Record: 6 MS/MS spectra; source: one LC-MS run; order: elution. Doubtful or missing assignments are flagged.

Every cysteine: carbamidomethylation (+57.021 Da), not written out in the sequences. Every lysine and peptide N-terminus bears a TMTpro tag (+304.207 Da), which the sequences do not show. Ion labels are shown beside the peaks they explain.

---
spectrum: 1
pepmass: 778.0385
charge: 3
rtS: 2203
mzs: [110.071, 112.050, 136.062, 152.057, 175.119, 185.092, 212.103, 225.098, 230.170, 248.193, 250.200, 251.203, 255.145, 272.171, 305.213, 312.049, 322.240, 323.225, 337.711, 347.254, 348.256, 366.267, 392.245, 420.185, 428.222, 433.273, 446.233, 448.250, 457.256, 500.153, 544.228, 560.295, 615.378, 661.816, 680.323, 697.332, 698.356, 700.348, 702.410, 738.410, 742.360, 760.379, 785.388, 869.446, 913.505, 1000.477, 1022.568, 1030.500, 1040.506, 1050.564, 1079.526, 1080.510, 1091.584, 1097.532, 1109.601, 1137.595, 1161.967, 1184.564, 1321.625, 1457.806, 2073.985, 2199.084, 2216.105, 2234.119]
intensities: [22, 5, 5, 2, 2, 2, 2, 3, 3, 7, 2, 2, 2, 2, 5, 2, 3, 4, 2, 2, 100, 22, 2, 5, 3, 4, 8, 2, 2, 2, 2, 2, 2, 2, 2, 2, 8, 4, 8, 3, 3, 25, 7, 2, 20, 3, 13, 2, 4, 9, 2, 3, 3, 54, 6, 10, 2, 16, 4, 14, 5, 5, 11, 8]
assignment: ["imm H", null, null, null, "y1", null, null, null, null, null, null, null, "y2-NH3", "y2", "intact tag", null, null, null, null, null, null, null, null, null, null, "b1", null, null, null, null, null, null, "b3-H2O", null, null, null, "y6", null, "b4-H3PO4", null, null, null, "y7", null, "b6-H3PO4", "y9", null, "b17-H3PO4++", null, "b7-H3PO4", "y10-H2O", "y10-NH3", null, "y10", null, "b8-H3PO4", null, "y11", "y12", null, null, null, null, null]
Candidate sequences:
- QLSS(ph)PNHSPSQSPNQSPR (low, 55%)
- QLS(ph)SPNHSPSQSPNQSPR (low, 40%)
Measured neutral mass: 2331.094 Da

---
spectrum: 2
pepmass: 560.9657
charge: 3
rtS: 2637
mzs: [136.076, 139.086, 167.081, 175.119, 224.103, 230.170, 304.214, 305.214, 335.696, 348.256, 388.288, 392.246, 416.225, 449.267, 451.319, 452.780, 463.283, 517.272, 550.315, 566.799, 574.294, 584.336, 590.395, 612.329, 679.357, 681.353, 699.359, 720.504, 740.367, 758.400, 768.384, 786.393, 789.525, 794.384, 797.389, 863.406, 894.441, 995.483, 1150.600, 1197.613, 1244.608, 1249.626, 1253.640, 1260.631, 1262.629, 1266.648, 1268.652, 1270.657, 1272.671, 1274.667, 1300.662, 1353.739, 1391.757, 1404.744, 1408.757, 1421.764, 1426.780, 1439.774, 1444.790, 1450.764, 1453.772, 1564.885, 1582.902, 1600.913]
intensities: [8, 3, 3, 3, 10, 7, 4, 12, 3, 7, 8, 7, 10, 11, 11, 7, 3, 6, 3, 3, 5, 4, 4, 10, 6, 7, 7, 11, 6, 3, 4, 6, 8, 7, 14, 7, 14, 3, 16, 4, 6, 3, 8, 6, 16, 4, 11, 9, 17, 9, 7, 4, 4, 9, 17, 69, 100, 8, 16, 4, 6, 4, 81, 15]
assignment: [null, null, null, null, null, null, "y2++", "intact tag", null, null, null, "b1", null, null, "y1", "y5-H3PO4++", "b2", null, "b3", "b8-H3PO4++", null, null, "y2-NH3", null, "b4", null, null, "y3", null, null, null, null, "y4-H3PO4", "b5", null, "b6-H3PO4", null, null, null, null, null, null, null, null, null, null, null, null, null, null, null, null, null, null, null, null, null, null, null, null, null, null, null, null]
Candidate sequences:
- SASEDS(ph)IRK (fairly high, 90%)
Formula: C55[13C]14H120N15[15N]4O26P
Measured neutral mass: 1679.875 Da
Order not shown by the fragments: none

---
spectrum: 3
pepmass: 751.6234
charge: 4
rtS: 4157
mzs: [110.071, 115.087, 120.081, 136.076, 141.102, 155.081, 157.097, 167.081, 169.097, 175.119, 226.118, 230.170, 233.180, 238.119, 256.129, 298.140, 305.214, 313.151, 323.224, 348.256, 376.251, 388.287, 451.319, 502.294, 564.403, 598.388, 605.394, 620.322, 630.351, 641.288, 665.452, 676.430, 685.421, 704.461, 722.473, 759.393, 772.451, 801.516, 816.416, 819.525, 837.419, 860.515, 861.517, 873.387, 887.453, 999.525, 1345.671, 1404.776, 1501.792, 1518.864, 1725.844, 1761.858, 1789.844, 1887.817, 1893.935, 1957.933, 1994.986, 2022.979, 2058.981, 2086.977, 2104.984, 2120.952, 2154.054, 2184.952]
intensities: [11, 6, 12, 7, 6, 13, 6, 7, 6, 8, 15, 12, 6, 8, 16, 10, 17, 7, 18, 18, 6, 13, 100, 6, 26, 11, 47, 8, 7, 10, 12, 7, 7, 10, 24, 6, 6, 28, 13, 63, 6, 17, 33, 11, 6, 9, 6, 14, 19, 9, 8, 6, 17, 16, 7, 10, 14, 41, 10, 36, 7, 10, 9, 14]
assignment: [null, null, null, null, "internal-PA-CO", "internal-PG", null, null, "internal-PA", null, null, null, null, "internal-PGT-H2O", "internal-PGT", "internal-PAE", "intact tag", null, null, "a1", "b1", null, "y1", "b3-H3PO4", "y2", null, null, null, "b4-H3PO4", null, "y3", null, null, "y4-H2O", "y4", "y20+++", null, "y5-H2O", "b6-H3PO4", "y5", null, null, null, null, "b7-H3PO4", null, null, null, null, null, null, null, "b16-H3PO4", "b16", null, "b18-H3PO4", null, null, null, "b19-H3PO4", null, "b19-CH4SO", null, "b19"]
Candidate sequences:
- AGS(ph)QEGASM(ox)EGSRPAAPAEPGTLK (high, 99%)
Formula: C110[13C]14H206N31[15N]4O46PS
From protein: HID1 domain containing (Hid1, D4A0C3)
Organism: Rattus norvegicus
Measured neutral mass: 3002.464 Da
Order not shown by the fragments: G2-Q4, E5-A16, P17-E19

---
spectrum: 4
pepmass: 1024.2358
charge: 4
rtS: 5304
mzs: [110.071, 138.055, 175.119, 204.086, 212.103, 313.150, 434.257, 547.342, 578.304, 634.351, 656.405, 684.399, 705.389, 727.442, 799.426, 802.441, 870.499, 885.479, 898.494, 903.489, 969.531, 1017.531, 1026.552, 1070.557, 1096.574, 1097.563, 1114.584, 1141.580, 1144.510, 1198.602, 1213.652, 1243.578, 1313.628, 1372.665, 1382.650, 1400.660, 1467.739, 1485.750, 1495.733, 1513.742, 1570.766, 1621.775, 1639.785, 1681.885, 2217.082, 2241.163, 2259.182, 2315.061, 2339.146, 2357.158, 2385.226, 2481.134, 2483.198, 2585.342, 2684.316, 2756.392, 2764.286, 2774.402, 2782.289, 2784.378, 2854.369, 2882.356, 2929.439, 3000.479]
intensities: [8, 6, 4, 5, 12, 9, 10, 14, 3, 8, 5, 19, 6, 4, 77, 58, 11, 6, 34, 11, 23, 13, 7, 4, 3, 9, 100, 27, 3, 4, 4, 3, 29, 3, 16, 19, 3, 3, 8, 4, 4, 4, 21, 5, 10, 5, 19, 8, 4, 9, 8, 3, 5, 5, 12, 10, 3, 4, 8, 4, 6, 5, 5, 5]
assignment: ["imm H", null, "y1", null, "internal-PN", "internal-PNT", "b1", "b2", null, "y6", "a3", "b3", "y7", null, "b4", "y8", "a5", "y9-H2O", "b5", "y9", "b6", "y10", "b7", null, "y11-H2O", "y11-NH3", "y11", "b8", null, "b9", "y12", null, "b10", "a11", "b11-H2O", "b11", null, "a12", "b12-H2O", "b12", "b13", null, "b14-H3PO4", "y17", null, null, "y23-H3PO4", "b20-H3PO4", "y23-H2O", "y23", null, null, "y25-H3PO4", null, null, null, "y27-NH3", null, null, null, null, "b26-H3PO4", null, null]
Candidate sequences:
- EIHDVAGDGDSLGS(ph)PGPTRS(ph)PSLGNVPNTPASTISAR (fairly high, 90%)
- EIHDVAGDGDSLGS(ph)PGPT(ph)RSPSLGNVPNTPASTISAR (very low, 5%)
Formula: C159[13C]7H272N48[15N]2O66P2
Measured neutral mass: 4092.914 Da
Order not shown by the fragments: P15-S20, P21-N25, S32-A36

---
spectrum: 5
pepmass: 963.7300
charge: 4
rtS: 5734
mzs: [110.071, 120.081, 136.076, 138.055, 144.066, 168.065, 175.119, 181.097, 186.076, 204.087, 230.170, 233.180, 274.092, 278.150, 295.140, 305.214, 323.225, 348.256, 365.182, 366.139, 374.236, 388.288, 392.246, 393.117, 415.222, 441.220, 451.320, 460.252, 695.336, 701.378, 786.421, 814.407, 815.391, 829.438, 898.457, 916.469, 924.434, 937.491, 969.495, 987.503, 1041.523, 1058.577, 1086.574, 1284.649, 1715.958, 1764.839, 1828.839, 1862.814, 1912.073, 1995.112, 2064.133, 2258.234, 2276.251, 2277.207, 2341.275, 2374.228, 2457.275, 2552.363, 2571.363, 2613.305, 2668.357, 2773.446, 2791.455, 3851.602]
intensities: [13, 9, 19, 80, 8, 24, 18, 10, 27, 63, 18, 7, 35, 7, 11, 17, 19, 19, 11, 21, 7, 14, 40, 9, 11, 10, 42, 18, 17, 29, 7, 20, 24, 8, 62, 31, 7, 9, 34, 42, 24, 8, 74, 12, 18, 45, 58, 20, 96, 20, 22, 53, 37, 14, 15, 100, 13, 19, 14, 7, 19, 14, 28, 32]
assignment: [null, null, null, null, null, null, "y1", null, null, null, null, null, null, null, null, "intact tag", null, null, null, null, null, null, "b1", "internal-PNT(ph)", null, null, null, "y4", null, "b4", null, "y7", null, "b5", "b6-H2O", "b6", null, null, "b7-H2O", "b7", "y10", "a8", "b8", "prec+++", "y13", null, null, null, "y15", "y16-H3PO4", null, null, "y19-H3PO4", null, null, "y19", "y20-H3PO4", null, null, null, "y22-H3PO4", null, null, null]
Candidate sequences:
- SPPDQSAVPNT(ph)PPST(ph)PVKLEGGLPQEPTSR (medium, 80%)
- SPPDQSAVPNT(ph)PPS(ph)TPVKLEGGLPQEPTSR (very low, 15%)
From protein: Alpha-adducin (Add1, Q63028)
Organism: Rattus norvegicus
Measured neutral mass: 3850.891 Da

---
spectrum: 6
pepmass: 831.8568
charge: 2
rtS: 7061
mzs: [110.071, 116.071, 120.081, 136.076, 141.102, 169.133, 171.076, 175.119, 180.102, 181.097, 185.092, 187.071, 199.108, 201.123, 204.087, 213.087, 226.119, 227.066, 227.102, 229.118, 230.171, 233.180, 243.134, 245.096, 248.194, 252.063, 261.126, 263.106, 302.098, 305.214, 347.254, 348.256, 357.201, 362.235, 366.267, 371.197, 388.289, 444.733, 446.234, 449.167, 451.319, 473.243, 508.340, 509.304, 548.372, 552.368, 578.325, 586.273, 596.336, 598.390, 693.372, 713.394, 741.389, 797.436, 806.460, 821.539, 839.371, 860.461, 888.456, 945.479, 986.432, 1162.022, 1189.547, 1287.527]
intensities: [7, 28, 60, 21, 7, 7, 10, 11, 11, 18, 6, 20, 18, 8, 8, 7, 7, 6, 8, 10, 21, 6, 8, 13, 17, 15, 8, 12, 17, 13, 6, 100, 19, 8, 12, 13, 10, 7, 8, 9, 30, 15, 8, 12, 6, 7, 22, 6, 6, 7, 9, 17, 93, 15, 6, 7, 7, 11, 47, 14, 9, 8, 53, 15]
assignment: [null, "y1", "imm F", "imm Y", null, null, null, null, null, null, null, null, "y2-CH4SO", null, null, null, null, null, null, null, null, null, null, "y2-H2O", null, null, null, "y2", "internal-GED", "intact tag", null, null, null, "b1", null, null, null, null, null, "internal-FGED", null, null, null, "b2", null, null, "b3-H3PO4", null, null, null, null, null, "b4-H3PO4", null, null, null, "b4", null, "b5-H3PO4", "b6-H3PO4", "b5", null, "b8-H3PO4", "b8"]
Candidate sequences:
- GFS(ph)YFGEDLM(ox)P (high, 99%)
Formula: C67[13C]7H105N12[15N]2O25PS
From protein: Protein kinase C epsilon type (Prkce, P09216)
Organism: Rattus norvegicus
Measured neutral mass: 1661.699 Da
Order not shown by the fragments: S3-Y4, G6-D8

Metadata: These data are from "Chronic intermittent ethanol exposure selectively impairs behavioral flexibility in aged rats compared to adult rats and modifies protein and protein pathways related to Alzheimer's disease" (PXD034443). The sample was obtained from Rattus norvegicus. Sample conditions: material: hippocampus; time: aged (70 weeks old at start); extract: phosphopeptide enrichment; tmt mix: ethanol gavage and water gavage rats; fraction: 5. Protein cleavage by trypsin. The mass spectrometer was Q Exactive HF.